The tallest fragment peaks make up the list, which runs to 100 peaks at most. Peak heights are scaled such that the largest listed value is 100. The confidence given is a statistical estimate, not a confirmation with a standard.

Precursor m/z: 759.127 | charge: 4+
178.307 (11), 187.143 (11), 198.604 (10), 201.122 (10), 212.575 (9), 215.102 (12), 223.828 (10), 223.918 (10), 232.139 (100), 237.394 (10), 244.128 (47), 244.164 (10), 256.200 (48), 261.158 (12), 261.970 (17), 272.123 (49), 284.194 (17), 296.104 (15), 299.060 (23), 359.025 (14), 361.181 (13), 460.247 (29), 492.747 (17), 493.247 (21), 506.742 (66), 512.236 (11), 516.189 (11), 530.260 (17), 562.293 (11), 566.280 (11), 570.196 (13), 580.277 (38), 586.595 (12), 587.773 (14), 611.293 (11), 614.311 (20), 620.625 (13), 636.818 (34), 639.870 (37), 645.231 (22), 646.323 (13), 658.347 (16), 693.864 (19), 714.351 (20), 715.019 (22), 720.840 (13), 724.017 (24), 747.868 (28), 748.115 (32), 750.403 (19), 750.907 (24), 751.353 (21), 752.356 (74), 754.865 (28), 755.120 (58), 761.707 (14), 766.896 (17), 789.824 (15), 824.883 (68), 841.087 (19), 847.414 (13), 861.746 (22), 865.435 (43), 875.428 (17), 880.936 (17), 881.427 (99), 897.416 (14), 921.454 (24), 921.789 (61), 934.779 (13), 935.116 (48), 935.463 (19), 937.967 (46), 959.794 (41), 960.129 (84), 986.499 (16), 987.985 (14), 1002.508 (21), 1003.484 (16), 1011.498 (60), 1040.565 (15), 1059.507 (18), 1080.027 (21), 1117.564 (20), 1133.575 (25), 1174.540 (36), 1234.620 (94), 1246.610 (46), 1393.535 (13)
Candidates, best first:
1. VD(cam)DKVNFHFILFNNVDGHLYELDGR, unlikely
2. VDDK(cam)VNFHFILFNNVDGHLYELDGR, unlikely
3. VDD(cam)KVNFHFILFNNVDGHLYELDGR, unlikely
4. (cam)-VDDKVNFHFILFNNVDGHLYELDGR, unlikely
Observed mass: 3032.479 Da
Ion assignments for the leading candidate: 215.102 [int(VD)], 232.139 [y2], 244.128 [a2], 261.158 [int(FI)], 272.123 [b2], 460.247 [y4], 492.747 [y8-18^2], 506.742 [b8^2], 530.260 [y9^2], 580.277 [b9^2], 587.773 [y10^2], 614.311 [b5], 636.818 [b10^2], 751.353 [y13^2], 752.356 [y6], 754.865 [parent-17^4], 755.120 [parent-17^4+i], 766.896 [b12^2], 824.883 [y14^2], 847.414 [y7-18], 865.435 [y7], 875.428 [b7], 880.936 [b14^2], 881.427 [y15^2], 921.454 [y23^3], 921.789 [y23^3+i], 934.779 [b23^3], 937.967 [y16^2], 987.985 [b16^2], 1011.498 [y17^2], 1059.507 [y9], 1080.027 [y18^2], 1174.540 [y10]

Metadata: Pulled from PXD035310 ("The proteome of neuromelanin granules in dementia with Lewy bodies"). In terms of species, the sample is from Homo sapiens. The digestion used trypsin. Data were collected with HCD fragmentation on Orbitrap Fusion Lumos.